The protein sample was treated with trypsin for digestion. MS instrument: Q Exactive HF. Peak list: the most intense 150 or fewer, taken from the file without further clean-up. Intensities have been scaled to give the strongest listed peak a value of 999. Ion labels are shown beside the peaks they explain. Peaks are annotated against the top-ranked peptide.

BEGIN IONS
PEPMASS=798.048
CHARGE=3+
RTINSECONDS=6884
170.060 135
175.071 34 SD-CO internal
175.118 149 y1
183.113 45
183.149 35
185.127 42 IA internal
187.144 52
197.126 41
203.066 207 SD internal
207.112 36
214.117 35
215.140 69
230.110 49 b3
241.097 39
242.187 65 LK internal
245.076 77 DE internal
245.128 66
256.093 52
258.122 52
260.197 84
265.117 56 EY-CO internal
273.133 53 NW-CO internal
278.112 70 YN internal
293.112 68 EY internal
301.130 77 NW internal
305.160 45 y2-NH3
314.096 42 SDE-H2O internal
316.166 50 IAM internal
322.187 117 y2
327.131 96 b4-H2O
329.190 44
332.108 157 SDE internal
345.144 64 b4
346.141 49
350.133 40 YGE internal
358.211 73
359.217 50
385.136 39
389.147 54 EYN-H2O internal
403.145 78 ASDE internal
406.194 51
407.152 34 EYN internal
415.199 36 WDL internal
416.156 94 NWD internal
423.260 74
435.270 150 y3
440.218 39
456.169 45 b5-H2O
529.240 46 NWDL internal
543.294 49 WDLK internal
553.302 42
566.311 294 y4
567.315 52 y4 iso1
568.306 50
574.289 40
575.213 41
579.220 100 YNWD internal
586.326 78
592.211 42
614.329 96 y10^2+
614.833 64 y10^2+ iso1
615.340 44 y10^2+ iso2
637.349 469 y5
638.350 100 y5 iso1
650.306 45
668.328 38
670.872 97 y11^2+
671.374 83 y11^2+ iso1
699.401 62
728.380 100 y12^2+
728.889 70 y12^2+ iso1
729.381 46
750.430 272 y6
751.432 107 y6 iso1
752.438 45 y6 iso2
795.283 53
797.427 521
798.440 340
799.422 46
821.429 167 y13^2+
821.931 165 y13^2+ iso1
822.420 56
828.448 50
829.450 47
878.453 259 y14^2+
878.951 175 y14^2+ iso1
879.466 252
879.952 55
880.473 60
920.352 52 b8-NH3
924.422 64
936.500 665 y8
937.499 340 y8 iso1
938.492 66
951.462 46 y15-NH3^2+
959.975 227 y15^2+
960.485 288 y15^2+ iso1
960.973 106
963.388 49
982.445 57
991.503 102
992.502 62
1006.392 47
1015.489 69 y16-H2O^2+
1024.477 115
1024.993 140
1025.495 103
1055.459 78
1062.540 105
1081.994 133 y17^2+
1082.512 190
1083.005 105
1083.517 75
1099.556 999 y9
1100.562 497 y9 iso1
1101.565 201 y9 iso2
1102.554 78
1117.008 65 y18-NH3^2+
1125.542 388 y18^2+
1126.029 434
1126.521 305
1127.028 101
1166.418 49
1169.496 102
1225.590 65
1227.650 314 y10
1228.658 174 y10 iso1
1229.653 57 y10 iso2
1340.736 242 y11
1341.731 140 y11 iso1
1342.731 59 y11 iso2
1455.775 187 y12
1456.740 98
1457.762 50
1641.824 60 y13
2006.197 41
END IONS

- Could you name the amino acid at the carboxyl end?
  It is arginine (R).

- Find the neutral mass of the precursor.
  2391.122 Da, i.e. (m/z − 1.00728) × 3.

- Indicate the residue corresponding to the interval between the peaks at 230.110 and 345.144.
  The separation is 115.034, consistent with aspartate (D) at residue mass 115.027.

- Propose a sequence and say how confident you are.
  #1 AASDEYNWDLKYGEIAMIFR (99%)